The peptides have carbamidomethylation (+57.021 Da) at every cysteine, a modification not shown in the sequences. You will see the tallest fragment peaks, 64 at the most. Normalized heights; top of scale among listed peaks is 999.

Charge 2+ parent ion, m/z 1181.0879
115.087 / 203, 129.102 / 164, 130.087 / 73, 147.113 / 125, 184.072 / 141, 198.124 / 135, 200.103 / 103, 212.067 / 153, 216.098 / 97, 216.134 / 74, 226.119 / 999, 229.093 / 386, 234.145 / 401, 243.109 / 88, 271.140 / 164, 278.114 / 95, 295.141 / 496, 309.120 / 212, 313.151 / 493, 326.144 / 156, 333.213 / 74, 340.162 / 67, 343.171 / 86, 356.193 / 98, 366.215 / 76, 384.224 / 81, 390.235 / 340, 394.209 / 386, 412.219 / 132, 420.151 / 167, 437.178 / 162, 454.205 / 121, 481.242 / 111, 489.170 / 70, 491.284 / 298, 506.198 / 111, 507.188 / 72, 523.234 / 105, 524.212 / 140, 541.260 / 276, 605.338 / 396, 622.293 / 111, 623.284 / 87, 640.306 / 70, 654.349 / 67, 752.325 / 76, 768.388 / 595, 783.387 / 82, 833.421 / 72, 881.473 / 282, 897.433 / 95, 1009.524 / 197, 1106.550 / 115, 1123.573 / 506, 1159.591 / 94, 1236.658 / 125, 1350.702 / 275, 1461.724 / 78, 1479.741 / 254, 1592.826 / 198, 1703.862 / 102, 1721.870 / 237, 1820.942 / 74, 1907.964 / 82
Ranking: {"NNPQSVELENINQLYNTGVSK": 0.99}
Chemical formula: C100H161N29O37; Mass error: +0.2 ppm; Intensity explained: 78%; Bonds covered: 18 of 20; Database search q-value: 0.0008; Neutral mass: 2360.161 Da; Order not shown by the fragments: Y15-N16
Explained peaks:
115.087 / 203 (n/a), 129.102 / 164 (y_1-H2O+), 130.087 / 73 (y_1-NH3+), 147.113 / 125 (y_1+), 184.072 / 141 (n/a), 198.124 / 135 (int(PQ-CO)), 200.103 / 103 (n/a), 212.067 / 153 (b_2-NH3+), 216.098 / 97 (int(QS)), 216.134 / 74 (y_2-H2O+), 226.119 / 999 (int(PQ)), 229.093 / 386 (b_2+), 234.145 / 401 (y_2+), 243.109 / 88 (int(NQ)), 271.140 / 164 (n/a), 278.114 / 95 (int(YN)), 295.141 / 496 (int(PQS-H2O)), 309.120 / 212 (b_3-NH3+), 313.151 / 493 (int(PQS)), 326.144 / 156 (b_3+), 333.213 / 74 (y_3+), 340.162 / 67 (int(NPQ)), 343.171 / 86 (n/a), 356.193 / 98 (int(INQ)), 366.215 / 76 (n/a), 384.224 / 81 (n/a), 390.235 / 340 (y_4+), 394.209 / 386 (n/a), 412.219 / 132 (int(PQSV)), 420.151 / 167 (n/a), 437.178 / 162 (b_4-NH3+), 454.205 / 121 (b_4+), 481.242 / 111 (n/a), 489.170 / 70 (n/a), 491.284 / 298 (y_5+), 506.198 / 111 (n/a), 507.188 / 72 (n/a), 523.234 / 105 (n/a), 524.212 / 140 (b_5-NH3+), 541.260 / 276 (int(PQSVE)), 605.338 / 396 (n/a), 622.293 / 111 (b_6-H2O+), 623.284 / 87 (b_6-NH3+), 640.306 / 70 (b_6+), 654.349 / 67 (int(PQSVEL)), 752.325 / 76 (b_7-NH3+), 768.388 / 595 (y_7+), 783.387 / 82 (n/a), 833.421 / 72 (n/a), 881.473 / 282 (y_8+), 897.433 / 95 (n/a), 1009.524 / 197 (y_9+), 1106.550 / 115 (y_10-NH3+), 1123.573 / 506 (y_10+), 1159.591 / 94 (n/a), 1236.658 / 125 (y_11+), 1350.702 / 275 (y_12+), 1461.724 / 78 (y_13-H2O+), 1479.741 / 254 (y_13+), 1592.826 / 198 (y_14+), 1703.862 / 102 (y_15-H2O+), 1721.870 / 237 (y_15+), 1820.942 / 74 (y_16+), 1907.964 / 82 (y_17+)

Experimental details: Species in the dataset: Spodoptera frugiperda and Trichoplusia ni. Peptides were generated by digestion with trypsin. The software merged each recognised isotope cluster into one peak at charge 1.